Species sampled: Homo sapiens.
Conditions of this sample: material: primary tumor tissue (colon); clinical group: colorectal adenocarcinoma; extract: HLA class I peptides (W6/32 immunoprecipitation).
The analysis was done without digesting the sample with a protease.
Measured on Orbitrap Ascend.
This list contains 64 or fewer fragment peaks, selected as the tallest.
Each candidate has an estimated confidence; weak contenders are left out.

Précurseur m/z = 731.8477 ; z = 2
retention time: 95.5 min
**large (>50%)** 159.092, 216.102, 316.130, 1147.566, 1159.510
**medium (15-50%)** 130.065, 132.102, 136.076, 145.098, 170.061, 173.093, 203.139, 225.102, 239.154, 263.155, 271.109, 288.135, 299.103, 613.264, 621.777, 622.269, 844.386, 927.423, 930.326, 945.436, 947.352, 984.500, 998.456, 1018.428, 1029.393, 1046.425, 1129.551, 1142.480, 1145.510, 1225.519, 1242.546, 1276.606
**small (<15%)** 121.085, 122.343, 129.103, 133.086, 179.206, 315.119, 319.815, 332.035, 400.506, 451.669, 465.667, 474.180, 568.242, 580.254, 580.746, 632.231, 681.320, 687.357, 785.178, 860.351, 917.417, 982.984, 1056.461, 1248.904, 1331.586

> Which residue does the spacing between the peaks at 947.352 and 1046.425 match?
Peak-to-peak difference 99.073; matches valine (V), residue mass 99.068.

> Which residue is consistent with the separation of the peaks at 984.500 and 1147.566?
That is a gap of 163.066, so it matches tyrosine (Y) (residue mass 163.063).

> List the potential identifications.
WEYDESHVITAL
Match confidence: 99%

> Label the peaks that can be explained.
y_10 (1147.566) | b_9 (1159.510) | b_2 (316.130) | W immonium (159.092) | a_2 (288.135) | b_8 (1046.425) | internal-TA (173.093) | b_7 (947.352) | Y immonium (136.076) | b_10-H2O (1242.546) | internal-TA-CO (145.098) | y_9 (984.500) | y_2 (203.139) | b_10-H2O(2+) (621.777) | y_1 (132.102) | y_10-H2O (1129.551) | y_11 (1276.606) | a_8 (1018.428) | b_11 (1331.586) | b_9(2+) (580.254) | b_7(2+) (474.180)

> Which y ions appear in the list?
y1, y2, y9, y10 and y11.

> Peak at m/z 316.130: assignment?
The ion b_2 gives the peak at m/z 316.130; it corresponds to the first 2 residues (WE), charge 1+.

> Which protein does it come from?
Serine/threonine/tyrosine-interacting-like protein 1 (STYXL1, Q9Y6J8), residues 40 to 51.